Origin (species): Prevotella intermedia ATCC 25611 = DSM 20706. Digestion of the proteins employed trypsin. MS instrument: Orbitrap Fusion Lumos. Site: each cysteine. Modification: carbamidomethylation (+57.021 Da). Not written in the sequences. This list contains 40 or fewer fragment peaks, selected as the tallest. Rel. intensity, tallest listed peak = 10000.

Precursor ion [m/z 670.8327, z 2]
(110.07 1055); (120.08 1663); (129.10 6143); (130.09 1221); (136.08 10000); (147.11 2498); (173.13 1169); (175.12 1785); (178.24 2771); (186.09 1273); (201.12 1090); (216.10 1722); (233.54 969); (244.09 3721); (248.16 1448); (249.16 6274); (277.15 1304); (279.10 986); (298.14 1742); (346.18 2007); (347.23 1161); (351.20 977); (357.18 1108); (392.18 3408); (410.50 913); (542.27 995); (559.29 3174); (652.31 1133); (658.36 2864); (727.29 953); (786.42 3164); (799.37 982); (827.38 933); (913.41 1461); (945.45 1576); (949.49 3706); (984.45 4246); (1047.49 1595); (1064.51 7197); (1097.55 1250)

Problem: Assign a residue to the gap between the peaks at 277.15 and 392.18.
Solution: The step is 115.03; aspartate (D) has residue mass 115.03 and matches it.

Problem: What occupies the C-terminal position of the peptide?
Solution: Arginine, written R.

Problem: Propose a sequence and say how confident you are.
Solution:
- YLDYQVNVGNR (almost certain)

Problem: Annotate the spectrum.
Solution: immonium Y (136.08), y9 (1064.51), a2 (249.16), y8 (949.49), b3 (392.18), y5 (559.29), y7 (786.42), y6 (658.36), y3 (346.18), y1 (175.12), y9-NH3 (1047.49), b2 (277.15), int DY (279.10)
Probably mixed in: NEIANFQYDAR, charge 2, m/z 670.81; its peaks: b2 (244.09), b3 (357.18), y5 (652.31), y6 (799.37), y7 (913.41), y8 (984.45)